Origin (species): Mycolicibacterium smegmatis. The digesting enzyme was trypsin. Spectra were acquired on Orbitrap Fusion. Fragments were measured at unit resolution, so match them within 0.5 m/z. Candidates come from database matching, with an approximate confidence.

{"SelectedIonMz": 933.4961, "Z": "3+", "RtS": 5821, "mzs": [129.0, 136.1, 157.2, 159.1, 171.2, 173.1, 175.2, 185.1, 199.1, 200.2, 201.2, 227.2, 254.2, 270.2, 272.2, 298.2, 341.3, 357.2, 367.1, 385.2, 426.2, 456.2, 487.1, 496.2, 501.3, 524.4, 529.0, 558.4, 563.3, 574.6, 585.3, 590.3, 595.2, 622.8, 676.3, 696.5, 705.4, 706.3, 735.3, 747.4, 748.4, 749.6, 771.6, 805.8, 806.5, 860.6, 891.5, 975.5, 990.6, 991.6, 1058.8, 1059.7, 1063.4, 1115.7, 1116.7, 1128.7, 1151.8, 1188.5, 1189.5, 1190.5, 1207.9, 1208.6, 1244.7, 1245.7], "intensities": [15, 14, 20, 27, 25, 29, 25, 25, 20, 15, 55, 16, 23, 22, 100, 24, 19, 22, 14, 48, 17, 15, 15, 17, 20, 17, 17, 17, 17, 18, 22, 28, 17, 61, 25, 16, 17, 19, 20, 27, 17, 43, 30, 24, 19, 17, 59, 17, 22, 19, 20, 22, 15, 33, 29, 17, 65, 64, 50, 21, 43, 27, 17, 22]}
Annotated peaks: 272.2 b3, 1188.5 y10, 622.8 b12^2+, 891.5 y7, 201.2 b2, 1189.5 y10 M+1, 385.2 b4, 749.6 b15^2+, 1207.9 y22^2+, 1115.7 y20^2+, 173.1 a2, 590.3 y5, 159.1 imm. W, 175.2 y1, 805.8 y22^3+ or b16^2+, 254.2 b3-H2O, 990.6 y8 or y18^2+, 157.2 y1-H2O, 501.3 y4-H2O, 975.5 b9, 1244.7 b12, 705.4 y6
Candidates, best first:
1. AEALLALHRPGDPGVLPTVWDAWSAR: firm
Matched intensity: 49%; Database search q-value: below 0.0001; Source protein: Transferase (MSMEG_0422, A0QPJ7); Position in protein: 13-38